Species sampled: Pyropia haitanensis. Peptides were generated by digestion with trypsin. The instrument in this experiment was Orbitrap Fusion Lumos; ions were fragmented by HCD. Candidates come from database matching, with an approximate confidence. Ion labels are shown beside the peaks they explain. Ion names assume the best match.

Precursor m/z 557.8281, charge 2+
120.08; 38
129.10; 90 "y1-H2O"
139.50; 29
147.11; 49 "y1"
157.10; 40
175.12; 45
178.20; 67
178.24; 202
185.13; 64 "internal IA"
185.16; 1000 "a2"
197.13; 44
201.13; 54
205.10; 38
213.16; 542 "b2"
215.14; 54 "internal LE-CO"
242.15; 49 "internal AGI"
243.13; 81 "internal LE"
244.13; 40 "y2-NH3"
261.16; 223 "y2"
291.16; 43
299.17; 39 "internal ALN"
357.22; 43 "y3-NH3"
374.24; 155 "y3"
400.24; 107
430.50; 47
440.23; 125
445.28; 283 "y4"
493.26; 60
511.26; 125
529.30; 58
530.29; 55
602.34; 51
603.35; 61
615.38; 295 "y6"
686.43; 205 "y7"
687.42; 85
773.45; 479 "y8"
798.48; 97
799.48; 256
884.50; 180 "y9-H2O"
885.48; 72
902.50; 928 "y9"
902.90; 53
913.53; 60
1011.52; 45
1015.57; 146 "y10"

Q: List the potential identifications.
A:
  VLESAGIALNK | almost certain, 99%

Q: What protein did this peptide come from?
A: Uncharacterized protein (I4F81_008508, A0ACC3C738, Pyropia yezoensis), residues 393 to 403; it is shared, with other genes numbering 1.

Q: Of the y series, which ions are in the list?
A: y1, y2, y3, y4, y6, y7, y8, y9 and y10.

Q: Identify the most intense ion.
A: m/z 185.16, ion a2, the first 2 residues (VL), charge 1+, minus CO.